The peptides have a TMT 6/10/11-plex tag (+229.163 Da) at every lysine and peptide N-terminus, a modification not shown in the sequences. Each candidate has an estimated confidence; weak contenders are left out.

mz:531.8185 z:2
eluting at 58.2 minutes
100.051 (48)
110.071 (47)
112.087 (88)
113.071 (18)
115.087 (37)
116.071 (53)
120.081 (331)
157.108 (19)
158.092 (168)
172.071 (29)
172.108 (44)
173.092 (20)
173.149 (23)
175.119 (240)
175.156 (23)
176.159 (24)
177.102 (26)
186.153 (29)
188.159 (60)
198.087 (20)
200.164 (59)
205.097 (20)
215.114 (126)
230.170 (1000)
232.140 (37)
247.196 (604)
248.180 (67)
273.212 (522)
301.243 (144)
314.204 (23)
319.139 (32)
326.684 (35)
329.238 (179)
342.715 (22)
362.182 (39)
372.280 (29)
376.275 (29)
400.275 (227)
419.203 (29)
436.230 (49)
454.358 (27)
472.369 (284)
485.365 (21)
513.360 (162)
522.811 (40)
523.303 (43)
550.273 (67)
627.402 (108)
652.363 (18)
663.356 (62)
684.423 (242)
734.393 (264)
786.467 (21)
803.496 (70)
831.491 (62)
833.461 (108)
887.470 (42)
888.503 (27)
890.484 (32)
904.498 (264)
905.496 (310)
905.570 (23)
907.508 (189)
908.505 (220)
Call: LGINGFGR, almost certain, 99%
Theoretical neutral mass: 1061.6185 Da; Mass error: +3.7 ppm; Bond coverage: 6 of 7; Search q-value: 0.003; Neutral mass: 1061.622 Da; Order not shown by the fragments: L1-G2
Ions assigned: [(175.119, "y1 +R"), (232.140, "y2 +G"), (436.230, "y4 +GF"), (550.273, "y5 +N"), (663.356, "y6 +I"), (400.275, "b2 +LG"), (513.360, "b3 +I"), (627.402, "b4 +N"), (684.423, "b5 +G"), (831.491, "b6 +F"), (157.108, "y1-H2O"), (158.092, "y1-NH3"), (215.114, "y2-NH3"), (362.182, "y3-NH3"), (419.203, "y4-NH3"), (372.280, "a2"), (485.365, "a3"), (803.496, "a6"), (522.811, "parent-H2O^2"), (523.303, "parent-NH3^2"), (319.139, "int NGF"), (112.087, "imm R-NH3"), (120.081, "imm F"), (230.170, "whole tag")]

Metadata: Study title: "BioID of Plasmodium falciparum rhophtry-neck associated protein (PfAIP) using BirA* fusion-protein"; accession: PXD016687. Sample from Plasmodium falciparum. Recorded for this sample: material: schizont-infected erythrocytes; genotype: PfAIP-2xFKBP-GFP with mCherry-FRB-BirA* ligase; extract: streptavidin enrichment of biotinylated proteins; method: TMT labelling, nanoLC-MS/MS Q Exactive Plus, positive DDA; mixed samples: rapalog-treated and untreated. The peptides result from digestion with trypsin.